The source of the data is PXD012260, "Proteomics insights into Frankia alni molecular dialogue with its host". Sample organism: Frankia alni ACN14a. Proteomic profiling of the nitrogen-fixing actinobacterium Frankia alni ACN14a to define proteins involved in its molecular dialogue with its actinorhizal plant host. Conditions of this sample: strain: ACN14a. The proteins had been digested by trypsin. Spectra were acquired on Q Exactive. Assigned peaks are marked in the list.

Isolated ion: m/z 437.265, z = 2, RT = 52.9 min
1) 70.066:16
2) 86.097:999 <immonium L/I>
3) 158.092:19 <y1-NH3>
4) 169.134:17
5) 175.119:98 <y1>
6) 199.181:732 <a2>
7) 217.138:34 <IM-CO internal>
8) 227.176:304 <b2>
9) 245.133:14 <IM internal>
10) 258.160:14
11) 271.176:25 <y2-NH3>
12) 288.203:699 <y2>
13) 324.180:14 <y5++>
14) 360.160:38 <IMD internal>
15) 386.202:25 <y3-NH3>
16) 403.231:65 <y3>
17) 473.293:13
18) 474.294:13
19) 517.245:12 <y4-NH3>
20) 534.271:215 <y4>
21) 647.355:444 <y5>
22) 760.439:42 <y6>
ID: LLIMDLR, very strong
Mods: none; Theoretical neutral mass: 872.5154 Da; Matched intensity: 98%; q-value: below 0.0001; From protein: 4Fe-4S ferredoxin-type domain-containing protein (FRAAL6636, Q0RBC7); Position in protein: 310-316; Precursor neutral mass: 872.515 Da; Order taken from the database: none